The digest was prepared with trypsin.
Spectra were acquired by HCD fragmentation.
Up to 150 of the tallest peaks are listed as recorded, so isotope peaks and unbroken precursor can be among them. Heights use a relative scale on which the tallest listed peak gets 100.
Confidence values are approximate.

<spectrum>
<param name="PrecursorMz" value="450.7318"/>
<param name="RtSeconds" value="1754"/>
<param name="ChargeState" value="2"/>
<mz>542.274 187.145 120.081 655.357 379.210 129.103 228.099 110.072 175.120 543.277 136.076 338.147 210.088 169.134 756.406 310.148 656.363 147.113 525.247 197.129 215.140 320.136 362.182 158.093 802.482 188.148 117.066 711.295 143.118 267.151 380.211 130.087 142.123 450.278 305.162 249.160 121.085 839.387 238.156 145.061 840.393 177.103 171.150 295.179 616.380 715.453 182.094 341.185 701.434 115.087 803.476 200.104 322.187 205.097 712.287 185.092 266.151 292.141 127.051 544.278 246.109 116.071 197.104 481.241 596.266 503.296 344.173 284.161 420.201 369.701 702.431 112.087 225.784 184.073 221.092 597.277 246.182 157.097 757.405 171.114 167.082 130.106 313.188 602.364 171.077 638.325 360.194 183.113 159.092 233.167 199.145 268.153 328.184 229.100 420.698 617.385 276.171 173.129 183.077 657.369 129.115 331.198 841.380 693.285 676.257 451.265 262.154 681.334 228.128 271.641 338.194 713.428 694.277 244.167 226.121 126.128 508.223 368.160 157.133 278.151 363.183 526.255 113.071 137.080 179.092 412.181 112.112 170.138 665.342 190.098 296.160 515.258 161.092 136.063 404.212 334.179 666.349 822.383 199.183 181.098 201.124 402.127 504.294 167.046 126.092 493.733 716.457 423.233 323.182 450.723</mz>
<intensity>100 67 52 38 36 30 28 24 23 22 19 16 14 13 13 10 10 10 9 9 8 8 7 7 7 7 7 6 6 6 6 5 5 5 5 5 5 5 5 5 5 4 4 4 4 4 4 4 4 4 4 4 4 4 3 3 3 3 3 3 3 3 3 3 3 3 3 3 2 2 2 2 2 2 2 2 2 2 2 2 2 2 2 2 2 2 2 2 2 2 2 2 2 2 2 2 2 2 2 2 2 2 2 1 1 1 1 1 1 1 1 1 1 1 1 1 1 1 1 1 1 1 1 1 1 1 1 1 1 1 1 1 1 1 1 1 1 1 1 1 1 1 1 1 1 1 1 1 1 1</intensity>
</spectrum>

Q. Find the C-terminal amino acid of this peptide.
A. R (arginine).

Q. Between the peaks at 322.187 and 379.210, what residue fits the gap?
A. The separation is 57.023, consistent with glycine (G) at residue mass 57.021.

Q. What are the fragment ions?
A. 112.09: immonium R-NH3 | 117.07: a2 | 120.08: immonium F | 121.09: immonium F isotope | 127.05: b2-H2O | 129.12: immonium R | 136.08: immonium Y | 137.08: immonium Y isotope | 145.06: b2 | 158.09: y1-NH3 | 175.12: y1 | 177.10: internal-GF-CO | 205.10: internal-GF | 221.09: internal-YG | 228.10: b3-H2O | 229.10: b3-H2O isotope | 246.11: b3 | 271.64: y4^2 | 305.16: y2-NH3 | 322.19: y2 | 328.18: y5^2 | 334.18: internal-LYG | 341.19: b4-H2O | 362.18: y3-NH3 | 363.18: y3-NH3 isotope | 368.16: internal-YGF | 369.70: y6-H2O^2 | 379.21: y3 | 380.21: y3 isotope | 525.25: y4-NH3 | 526.26: y4-NH3 isotope | 542.27: y4 | 543.28: y4 isotope | 544.28: y4 2nd isotope | 638.33: y5-NH3 | 655.36: y5 | 656.36: y5 isotope | 657.37: y5 2nd isotope | 756.41: y6 | 757.41: y6 isotope

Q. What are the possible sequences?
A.
1. GSTLYGFR: 0.99
Further peaks fit a co-eluting peptide: TIFFKDDGNYK [z=3] - 147.11: y1 | 215.14: b2 | 481.24: y4 | 596.27: y5 | 711.30: y6 | 839.39: y7